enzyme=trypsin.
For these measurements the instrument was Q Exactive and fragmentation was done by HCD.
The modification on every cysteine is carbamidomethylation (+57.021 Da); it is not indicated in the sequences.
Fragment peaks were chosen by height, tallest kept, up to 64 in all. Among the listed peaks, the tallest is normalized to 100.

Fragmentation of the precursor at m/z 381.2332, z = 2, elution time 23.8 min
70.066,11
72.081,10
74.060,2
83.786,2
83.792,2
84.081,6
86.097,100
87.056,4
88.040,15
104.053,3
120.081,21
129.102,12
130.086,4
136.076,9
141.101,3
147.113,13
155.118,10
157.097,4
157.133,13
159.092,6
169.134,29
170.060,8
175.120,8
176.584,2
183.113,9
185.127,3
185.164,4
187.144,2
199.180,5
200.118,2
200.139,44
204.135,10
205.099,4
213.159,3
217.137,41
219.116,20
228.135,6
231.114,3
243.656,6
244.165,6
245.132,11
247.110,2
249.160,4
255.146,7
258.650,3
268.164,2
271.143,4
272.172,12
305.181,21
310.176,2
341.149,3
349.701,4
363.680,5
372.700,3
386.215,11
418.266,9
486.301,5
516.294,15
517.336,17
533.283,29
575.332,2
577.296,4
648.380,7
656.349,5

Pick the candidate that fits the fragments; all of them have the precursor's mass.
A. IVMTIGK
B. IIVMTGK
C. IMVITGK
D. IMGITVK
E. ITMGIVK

C, sequence IMVITGK. Matching the b and y ions to the spectrum gives 5 for A, 4 for B, 7 for C, 5 for D and 3 for E.

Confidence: 99%
Labelled peaks:
86.097	imm L/I
217.137	a2
305.181	y3
517.336	y5
147.113	y1
129.102	y1-H2O
245.132	b2
72.081	imm V
204.135	y2
418.266	y4
648.380	y6
84.081	imm K-NH3
130.086	y1-NH3
104.053	imm M
74.060	imm T